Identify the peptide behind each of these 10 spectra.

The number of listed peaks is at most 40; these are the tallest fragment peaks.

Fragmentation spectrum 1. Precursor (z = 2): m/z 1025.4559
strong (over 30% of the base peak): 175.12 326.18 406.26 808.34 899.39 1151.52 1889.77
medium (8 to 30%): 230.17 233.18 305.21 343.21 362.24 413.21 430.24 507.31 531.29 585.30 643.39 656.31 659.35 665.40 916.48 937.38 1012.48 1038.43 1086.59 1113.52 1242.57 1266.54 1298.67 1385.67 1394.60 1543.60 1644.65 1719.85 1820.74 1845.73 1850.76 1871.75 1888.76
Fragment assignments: 175.12 is y1, 305.21 is whole tag, 326.18 is y3-NH3, 343.21 is y3, 406.26 is b1, 413.21 is y4-NH3, 430.24 is y4, 507.31 is b2, 531.29 is y5, 656.31 is b3, 659.35 is y6, 808.34 is y7, 899.39 is b5, 937.38 is y8, 1012.48 is b6, 1038.43 is y9, 1113.52 is b7, 1151.52 is y10, 1242.57 is b8, 1266.54 is y11, 1394.60 is y12, 1543.60 is y13, 1644.65 is y14
Assignment: [+304.2071]-TTC[+45.9877]QDITEC[+45.9877]QTSPAR
Match probability: 90%

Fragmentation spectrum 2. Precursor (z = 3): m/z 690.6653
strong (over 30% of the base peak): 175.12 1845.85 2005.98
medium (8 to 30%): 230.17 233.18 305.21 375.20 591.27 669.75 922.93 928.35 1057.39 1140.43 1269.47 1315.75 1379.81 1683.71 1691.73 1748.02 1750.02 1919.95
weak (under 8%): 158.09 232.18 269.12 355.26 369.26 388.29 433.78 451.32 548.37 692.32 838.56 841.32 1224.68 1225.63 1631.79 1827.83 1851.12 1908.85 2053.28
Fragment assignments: 158.09 is y1-NH3, 175.12 is y1, 305.21 is whole tag, 369.26 is b1²⁺, 375.20 is y3, 433.78 is b2²⁺, 591.27 is y5, 692.32 is y6, 838.56 is a2, 841.32 is y7, 928.35 is y8, 1057.39 is y9, 1140.43 is y10-CH4SO, 1269.47 is y11-CH4SO, 1631.79 is b9-CH4SO
Assignment: [+304.2071]-K[+304.2071]EM[+15.9949]ESC[+45.9877]TSEAER
Match probability: 90%

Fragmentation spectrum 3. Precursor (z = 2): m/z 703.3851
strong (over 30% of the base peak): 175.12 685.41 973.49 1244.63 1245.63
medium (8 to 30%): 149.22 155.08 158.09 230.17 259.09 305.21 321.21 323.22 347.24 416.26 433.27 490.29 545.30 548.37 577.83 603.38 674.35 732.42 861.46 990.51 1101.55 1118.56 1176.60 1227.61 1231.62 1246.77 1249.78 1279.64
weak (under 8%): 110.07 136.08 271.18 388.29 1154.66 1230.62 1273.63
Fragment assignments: 158.09 is y1-NH3, 175.12 is y1, 271.18 is y2-NH3, 305.21 is whole tag, 416.26 is y3, 433.27 is b1, 490.29 is b2, 545.30 is y4, 603.38 is b3, 674.35 is y5, 732.42 is b4, 861.46 is b5, 973.49 is y8, 990.51 is b6, 1118.56 is b7
Assignment: [+304.2071]-QGLEEEQLR
Match probability: 99%

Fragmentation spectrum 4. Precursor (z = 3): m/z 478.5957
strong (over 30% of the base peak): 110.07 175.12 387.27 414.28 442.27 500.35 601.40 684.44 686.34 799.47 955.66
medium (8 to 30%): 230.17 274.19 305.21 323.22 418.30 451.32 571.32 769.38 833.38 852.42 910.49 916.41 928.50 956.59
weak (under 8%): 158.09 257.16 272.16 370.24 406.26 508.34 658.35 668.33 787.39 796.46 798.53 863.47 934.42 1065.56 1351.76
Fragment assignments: 110.07 is immonium H, 158.09 is y1-NH3, 175.12 is y1, 257.16 is y2-NH3, 274.19 is y2, 305.21 is whole tag, 370.24 is y3-NH3, 387.27 is y3, 414.28 is a1, 442.27 is b1, 500.35 is y4, 571.32 is b2, 601.40 is y5, 658.35 is a3, 668.33 is b3-H2O, 684.44 is y6-CH4SO, 686.34 is b3, 769.38 is b4-CH4SO, 799.47 is y7-CH4SO, 833.38 is b4, 863.47 is y7, 916.41 is b5-H2O, 928.50 is y8-CH4SO, 934.42 is b5
Assignment: [+304.2071]-HEDM[+15.9949]TLLVR
Match probability: 99%

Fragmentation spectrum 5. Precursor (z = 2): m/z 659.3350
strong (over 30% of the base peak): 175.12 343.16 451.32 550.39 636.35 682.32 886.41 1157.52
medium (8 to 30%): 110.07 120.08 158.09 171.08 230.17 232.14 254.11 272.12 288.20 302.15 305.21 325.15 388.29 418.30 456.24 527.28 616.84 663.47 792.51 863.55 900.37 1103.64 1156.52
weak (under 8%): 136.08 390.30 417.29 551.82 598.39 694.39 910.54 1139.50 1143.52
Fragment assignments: 120.08 is immonium F, 158.09 is y1-NH3, 175.12 is y1, 232.14 is y2, 302.15 is y3-NH3, 305.21 is whole tag, 390.30 is a1, 418.30 is b1, 636.35 is y6, 682.32 is b3, 886.41 is b5, 900.37 is y8
Assignment: [+304.2071]-LC[+45.9877]DFGISGR
Match probability: 90%

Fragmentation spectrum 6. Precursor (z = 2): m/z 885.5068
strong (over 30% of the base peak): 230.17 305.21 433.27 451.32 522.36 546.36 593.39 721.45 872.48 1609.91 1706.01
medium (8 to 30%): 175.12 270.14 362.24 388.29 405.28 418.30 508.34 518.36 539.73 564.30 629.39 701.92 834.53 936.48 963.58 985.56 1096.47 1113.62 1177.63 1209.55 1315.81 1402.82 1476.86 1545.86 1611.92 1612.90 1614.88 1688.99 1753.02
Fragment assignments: 305.21 is whole tag, 362.24 is b1, 405.28 is a2, 433.27 is b2, 451.32 is y1, 518.36 is a3, 522.36 is y2, 546.36 is b3, 593.39 is y3, 629.39 is b4-CH4SO, 721.45 is y4, 834.53 is y5, 872.48 is b6-CH4SO, 936.48 is b6, 963.58 is y6, 985.56 is b7-CH4SO, 1113.62 is b8-CH4SO, 1177.63 is b8
Assignment: [+304.2071]-GALM[+15.9949]NEIQAAK[+304.2071]
Match probability: 99%

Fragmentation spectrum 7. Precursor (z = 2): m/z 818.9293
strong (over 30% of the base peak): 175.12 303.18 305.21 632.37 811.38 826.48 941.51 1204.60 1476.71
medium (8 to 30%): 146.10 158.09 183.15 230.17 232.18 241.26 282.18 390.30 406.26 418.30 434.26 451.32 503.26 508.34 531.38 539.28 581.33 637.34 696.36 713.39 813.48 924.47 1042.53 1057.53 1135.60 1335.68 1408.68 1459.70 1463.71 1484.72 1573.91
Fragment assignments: 158.09 is y1-NH3, 175.12 is y1, 282.18 is int PLA, 303.18 is y2, 305.21 is whole tag, 406.26 is a1, 434.26 is b1, 503.26 is y4, 539.28 is int PLAEQ, 581.33 is b2, 696.36 is b3, 713.39 is y6, 811.38 is b4, 826.48 is y7, 924.47 is b5, 941.51 is y8
Assignment: [+304.2071]-EFDDLPLAEQR
Match probability: 99%

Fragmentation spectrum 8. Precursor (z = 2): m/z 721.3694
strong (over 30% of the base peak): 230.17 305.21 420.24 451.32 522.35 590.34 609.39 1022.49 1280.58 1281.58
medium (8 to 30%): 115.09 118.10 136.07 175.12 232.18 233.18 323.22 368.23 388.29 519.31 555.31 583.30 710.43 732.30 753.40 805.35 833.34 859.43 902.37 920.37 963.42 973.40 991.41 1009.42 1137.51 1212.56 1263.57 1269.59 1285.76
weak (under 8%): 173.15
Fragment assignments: 136.07 is immonium Y, 305.21 is whole tag, 420.24 is b1, 451.32 is y1, 522.35 is y2, 555.31 is a2, 583.30 is b2, 609.39 is y3, 710.43 is y4, 732.30 is b3, 805.35 is a4, 833.34 is b4, 859.43 is y5, 902.37 is b5-H2O, 920.37 is b5, 963.42 is a6, 973.40 is b6-H2O, 991.41 is b6, 1022.49 is y6
Assignment: [+304.2071]-DYC[+45.9877]TSAK[+304.2071]
Match probability: 90%

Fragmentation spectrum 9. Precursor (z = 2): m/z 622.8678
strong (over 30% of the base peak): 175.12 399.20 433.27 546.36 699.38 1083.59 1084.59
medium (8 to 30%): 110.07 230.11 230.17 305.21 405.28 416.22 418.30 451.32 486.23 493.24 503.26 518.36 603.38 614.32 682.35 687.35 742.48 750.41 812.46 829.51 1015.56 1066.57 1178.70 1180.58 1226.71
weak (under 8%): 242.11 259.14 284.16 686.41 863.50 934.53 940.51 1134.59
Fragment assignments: 175.12 is y1, 242.11 is int SPG, 284.16 is int PVS, 305.21 is whole tag, 399.20 is y4-NH3, 405.28 is a1, 416.22 is y4, 433.27 is b1, 486.23 is y5-NH3, 503.26 is y5, 518.36 is a2, 546.36 is b2, 682.35 is y7-NH3, 699.38 is y7, 742.48 is b4, 812.46 is y8, 829.51 is b5
Assignment: [+304.2071]-QIPVSPGSR
Match probability: 99%

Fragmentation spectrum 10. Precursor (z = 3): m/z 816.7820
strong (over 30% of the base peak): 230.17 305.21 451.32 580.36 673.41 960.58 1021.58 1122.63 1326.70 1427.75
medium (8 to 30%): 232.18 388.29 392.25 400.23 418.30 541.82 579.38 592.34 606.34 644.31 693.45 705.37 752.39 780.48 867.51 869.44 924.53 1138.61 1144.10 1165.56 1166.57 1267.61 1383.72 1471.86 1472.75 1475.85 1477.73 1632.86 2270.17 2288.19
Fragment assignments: 305.21 is whole tag, 392.25 is b1, 451.32 is y1, 541.82 is b4²⁺, 580.36 is y2, 606.34 is b5²⁺, 693.45 is y3, 705.37 is b7-H2O²⁺, 780.48 is y4, 867.51 is y5, 869.44 is b11-H2O²⁺, 924.53 is y6, 1021.58 is y7, 1122.63 is y8, 1326.70 is b6, 1427.75 is b7, 1477.73 is y11-H2O
Assignment: [+304.2071]-SK[+304.2071]EEEDTPGSSLEK[+304.2071]
Match probability: 99%

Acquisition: Organism of origin: Mus musculus. The protease used was trypsin. For these measurements the instrument was Orbitrap Fusion Lumos.